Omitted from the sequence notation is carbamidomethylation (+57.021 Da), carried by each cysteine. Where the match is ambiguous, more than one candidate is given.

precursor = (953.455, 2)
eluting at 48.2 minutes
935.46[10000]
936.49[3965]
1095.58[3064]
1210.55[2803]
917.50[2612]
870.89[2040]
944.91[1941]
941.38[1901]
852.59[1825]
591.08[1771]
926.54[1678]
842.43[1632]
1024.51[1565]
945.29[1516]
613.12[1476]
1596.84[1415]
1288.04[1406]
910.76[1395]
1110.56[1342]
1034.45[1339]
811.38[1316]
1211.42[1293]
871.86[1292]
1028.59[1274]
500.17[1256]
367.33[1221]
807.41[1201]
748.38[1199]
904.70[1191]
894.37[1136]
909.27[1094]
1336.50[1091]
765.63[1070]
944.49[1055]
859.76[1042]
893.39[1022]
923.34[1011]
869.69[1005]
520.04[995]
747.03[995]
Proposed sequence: PLVGNGSADAATSSSSETVR
Certainty: 0.90
Modified residues: none
Elemental formula: C76H128N24O33
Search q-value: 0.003
Protein's organism: Prymnesium parvum
Neutral mass: 1904.895 Da
Residues whose order the peaks leave open: P1-V3, N5-A8, A11-T12, S13-R20
Interpreted peaks:
- b11-H2O or y9-H2O, 935.46
- y11, 1095.58
- y12, 1210.55
- y8, 852.59
- y10, 1024.51
- y17, 1596.84
- b9, 811.38
- y12 iso1, 1211.42
- b4, 367.33
- y7-NH3, 748.38
- p-H2O 2+, 944.49

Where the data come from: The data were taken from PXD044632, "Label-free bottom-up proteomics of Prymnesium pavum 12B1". Organism(s): Prymnesium parvum. Proteins were proteolysed with trypsin. Fragmentation: CID; instrument: Orbitrap Fusion. Fragment masses are of low resolution, good to about 0.5 m/z.